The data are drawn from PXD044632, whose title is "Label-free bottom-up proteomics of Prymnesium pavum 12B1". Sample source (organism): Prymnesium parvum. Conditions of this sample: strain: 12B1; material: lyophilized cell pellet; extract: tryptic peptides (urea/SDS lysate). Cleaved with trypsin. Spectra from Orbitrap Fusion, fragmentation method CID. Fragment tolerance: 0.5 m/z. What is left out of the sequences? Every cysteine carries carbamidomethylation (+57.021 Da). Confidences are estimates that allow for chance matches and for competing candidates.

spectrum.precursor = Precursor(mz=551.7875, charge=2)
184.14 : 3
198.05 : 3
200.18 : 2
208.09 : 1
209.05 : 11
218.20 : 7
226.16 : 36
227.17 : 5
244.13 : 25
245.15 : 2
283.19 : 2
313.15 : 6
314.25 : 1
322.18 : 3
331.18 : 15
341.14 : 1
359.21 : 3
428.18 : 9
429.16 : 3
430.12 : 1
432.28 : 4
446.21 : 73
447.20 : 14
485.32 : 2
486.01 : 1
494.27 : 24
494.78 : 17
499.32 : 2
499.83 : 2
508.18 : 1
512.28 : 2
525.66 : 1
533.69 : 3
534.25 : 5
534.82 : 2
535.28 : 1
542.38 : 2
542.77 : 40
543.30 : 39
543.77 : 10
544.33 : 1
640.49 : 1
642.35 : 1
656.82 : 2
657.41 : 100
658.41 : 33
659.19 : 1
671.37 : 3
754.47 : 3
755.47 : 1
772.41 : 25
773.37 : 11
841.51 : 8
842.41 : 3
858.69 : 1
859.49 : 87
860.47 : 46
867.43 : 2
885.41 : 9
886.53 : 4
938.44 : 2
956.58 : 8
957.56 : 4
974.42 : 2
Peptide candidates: {"DKSDPQTIAK": 0.99}
Modifications: none
Formula: C46H79N13O18
Calculated monoisotopic mass: 1101.5666 Da
Error: -5.6 ppm
Intensity explained: 79%
Source protein: Fructose-bisphosphate aldolase (AB1Y20_009812, A0AB34K5M0)
Residues: 275-284
Organism: Prymnesium parvum
Precursor neutral mass: 1101.560 Da
Residues the ladder does not order: S3-D4, P5-Q6, T7-I8
Interpreted peaks:
218.20  y2
432.28  y4
657.41  y6
859.49  y8
494.27  y9²⁺
244.13  b2
446.21  b4
671.37  b6
885.41  b8
956.58  b9
542.38  y5-H2O
841.51  y8-H2O
226.16  b2-H2O
313.15  b3-H2O
428.18  b4-H2O
867.43  b8-H2O
331.18  b3 or y3
772.41  y7 or b7
542.77  prec-H2O²⁺
447.20  b4 isotope
658.41  y6 isotope
860.47  y8 isotope
886.53  b8 isotope
957.56  b9 isotope